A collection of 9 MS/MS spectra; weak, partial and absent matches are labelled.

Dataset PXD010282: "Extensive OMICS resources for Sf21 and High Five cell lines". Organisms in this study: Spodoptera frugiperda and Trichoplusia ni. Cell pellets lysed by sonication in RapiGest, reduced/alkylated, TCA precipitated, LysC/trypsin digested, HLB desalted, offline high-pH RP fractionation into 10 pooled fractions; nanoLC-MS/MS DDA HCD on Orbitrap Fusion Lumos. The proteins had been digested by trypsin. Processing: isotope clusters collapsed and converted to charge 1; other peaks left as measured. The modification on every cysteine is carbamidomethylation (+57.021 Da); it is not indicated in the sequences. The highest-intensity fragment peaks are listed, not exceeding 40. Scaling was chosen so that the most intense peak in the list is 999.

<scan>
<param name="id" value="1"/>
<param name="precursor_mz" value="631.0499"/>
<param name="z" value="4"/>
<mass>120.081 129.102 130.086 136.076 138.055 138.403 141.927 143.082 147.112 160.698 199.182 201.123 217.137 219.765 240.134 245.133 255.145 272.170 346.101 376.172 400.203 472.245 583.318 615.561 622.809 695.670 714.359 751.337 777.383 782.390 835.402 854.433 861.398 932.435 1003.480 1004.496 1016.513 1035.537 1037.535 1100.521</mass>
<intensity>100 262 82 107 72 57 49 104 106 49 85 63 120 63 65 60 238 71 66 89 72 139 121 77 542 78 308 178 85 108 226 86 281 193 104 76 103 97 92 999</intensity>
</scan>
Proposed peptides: {"AAM[Oxidation]EEFAAIKDEVPAAM[Oxidation]MEAHVK": 0.80, "AAM[Oxidation]EEFAAIKDEVPAAMM[Oxidation]EAHVK": 0.05}
Positional isomers that this scan does not fully resolve.
Matched peaks (best match): 147.112 [y1], 583.318 [y5], 714.359 [y6], 861.398 [y7], 932.435 [y8], 1003.480 [y9], 1100.521 [y10], 143.082 [b2], 129.102 [y1-18], 130.086 [y1-17], 777.383 [y14-18^2], 751.337 [b14-17^2], 240.134 [internal PAA], 120.081 [Imm-F]

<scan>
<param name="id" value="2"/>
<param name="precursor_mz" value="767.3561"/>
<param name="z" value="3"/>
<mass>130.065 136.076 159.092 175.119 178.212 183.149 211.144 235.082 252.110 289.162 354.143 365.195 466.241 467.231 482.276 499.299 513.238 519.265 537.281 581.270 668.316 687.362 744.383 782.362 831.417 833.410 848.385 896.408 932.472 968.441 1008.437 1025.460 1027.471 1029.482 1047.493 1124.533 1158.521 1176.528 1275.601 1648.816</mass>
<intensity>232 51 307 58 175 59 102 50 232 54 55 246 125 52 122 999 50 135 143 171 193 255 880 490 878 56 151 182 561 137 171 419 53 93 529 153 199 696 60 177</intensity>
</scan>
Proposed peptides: {"NHLTAMNWGVEDTSGGMPLNR": 0.99}
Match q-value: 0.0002
Species: Trichoplusia ni
Matched peaks: 175.119 [y1], 289.162 [y2], 499.299 [y4], 687.362 [y6], 744.383 [y7], 831.417 [y8], 932.472 [y9], 1047.493 [y10], 1176.528 [y11], 1275.601 [y12], 252.110 [b2], 365.195 [b3], 466.241 [b4], 537.281 [b5], 668.316 [b6], 782.362 [b7], 968.441 [b8], 1025.460 [b9], 513.238 [b9^2], 1124.533 [b10], 482.276 [y4-17], 1029.482 [y10-18], 1158.521 [y11-18], 235.082 [b2-17], 519.265 [b5-18], 1008.437 [b9-17], 183.149 [internal PL-28], 211.144 [internal PL], 159.092 [Imm-W]

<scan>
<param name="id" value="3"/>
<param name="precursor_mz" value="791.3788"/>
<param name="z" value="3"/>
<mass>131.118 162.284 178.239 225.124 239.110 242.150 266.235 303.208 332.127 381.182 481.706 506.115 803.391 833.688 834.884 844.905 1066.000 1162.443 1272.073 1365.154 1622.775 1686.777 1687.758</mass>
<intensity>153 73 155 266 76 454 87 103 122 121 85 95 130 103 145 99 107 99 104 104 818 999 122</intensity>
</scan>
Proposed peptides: {"LQEMALPAAEGHDVTNASGVSM[Oxidation]K": 0.60}
Matched peaks: 381.182 [y3], 1686.777 [y17], 1066.000 [y21^2], 242.150 [b2], 1622.775 [y17-64], 834.884 [y17-18^2], 225.124 [b2-17], 332.127 [internal EMA]

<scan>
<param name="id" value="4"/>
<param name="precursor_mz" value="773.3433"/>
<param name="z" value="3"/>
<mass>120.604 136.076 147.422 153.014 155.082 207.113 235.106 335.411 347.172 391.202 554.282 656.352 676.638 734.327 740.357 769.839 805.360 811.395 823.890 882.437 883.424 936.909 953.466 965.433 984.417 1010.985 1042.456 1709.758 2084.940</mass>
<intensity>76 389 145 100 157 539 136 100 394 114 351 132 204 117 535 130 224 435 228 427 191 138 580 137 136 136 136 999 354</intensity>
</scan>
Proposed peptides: {"AYGPGYTAAM[Oxidation]DNHAAAWGGGHAR": 0.90}
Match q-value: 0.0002
Species: Trichoplusia ni
Matched peaks: 554.282 [y6], 740.357 [y7], 811.395 [y8], 882.437 [y9], 953.466 [y10], 1709.758 [y17], 936.909 [y18^2], 965.433 [y19^2], 1042.456 [y21^2], 235.106 [b2], 207.113 [a2], 155.082 [internal GP], 136.076 [Imm-Y]

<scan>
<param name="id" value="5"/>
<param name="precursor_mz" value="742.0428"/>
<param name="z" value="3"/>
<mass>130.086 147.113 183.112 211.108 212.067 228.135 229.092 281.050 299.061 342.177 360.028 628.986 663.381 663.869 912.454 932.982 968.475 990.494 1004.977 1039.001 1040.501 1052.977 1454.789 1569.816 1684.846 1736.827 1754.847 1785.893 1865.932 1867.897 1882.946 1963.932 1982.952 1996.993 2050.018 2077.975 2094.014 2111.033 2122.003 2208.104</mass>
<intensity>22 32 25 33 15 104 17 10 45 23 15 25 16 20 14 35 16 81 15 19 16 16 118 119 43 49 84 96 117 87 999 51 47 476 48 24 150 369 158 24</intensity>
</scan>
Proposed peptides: {"INNPTDDENPRRPNIMSIK": 0.99}
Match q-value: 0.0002
Matched peaks: 147.113 [y1], 663.381 [y11^2], 1454.789 [y12], 1569.816 [y13], 1684.846 [y14], 1785.893 [y15], 1882.946 [y16], 1996.993 [y17], 2111.033 [y18], 228.135 [b2], 342.177 [b3], 130.086 [y1-17], 1865.932 [y16-17], 990.494 [y17-17^2], 2094.014 [y18-17], 211.108 [b2-17], 229.092 [internal NN]

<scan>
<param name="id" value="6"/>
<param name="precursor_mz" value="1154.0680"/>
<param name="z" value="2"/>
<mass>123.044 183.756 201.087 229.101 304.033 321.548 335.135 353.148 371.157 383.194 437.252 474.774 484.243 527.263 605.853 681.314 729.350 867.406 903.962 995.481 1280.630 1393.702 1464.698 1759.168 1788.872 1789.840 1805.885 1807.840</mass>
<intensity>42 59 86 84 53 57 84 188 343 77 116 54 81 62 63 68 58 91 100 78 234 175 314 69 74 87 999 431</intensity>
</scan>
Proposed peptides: {"EATSIPMLANGNIQSVEDVYR": 0.90}
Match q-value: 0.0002
Species: Trichoplusia ni
Matched peaks: 437.252 [y3], 681.314 [y5], 867.406 [y7], 995.481 [y8], 1464.698 [y13], 1805.885 [y16], 201.087 [b2], 1788.872 [y16-17], 371.157 [b4-18], 484.243 [b5-18], 229.101 [internal PM], 527.263 [internal PMLAN]

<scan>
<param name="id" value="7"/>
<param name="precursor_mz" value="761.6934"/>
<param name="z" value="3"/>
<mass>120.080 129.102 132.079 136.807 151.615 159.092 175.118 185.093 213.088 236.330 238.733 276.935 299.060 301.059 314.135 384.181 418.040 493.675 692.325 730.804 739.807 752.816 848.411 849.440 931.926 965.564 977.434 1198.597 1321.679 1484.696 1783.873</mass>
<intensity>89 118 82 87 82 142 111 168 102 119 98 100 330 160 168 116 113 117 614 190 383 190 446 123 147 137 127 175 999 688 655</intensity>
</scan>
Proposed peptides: {"DPTWSAQAVEHNVGVPMMGTR": 0.90}
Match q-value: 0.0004
Species: Trichoplusia ni
Matched peaks: 175.118 [y1], 692.325 [y6], 848.411 [y8], 1198.597 [y11], 1783.873 [y17], 213.088 [b2], 314.135 [b3], 185.093 [a2], 159.092 [Imm-W]

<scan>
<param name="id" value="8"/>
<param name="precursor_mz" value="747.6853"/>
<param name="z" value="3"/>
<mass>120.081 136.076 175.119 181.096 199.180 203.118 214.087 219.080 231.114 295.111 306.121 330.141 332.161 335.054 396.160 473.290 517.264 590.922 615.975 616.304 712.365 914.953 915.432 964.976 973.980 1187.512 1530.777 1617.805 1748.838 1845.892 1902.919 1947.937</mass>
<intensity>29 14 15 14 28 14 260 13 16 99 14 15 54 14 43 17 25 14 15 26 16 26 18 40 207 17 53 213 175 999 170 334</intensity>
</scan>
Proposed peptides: {"FM[Oxidation]TPMSSFNTPRPEELQGR": 0.90}
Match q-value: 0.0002
Species: Trichoplusia ni
Matched peaks: 175.119 [y1], 473.290 [y4], 1530.777 [y13], 1617.805 [y14], 1748.838 [y15], 1845.892 [y16], 615.975 [y16^3], 973.980 [y17^2], 295.111 [b2], 396.160 [b3], 914.953 [y16-17^2], 964.976 [y17-18^2], 231.114 [b2-64], 332.161 [b3-64], 219.080 [internal MS], 120.081 [Imm-F], 616.304 [y16^3 M+1]

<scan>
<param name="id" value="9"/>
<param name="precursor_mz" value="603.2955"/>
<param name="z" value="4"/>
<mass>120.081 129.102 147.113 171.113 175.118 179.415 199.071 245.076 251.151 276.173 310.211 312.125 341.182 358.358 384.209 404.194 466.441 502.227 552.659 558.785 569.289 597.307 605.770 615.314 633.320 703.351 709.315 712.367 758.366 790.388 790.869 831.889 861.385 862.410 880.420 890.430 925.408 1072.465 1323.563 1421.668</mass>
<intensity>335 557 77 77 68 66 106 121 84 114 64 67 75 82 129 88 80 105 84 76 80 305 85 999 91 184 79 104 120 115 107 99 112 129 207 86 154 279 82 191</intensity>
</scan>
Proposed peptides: {"EDFKLPTGTVLHFSEGTEQM[Oxidation]K": 0.90}
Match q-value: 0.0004
Species: Trichoplusia ni
Matched peaks: 147.113 [y1], 709.315 [y6], 925.408 [y8], 1072.465 [y9], 1421.668 [y12], 790.388 [y14^2], 245.076 [b2], 633.320 [b5], 129.102 [y1-18], 404.194 [y3-18], 831.889 [y15-18^2], 880.420 [y16-18^2], 502.227 [b4-18], 615.314 [b5-18], 712.367 [b6-18], 251.151 [internal LH], 276.173 [internal FK], 120.081 [Imm-F]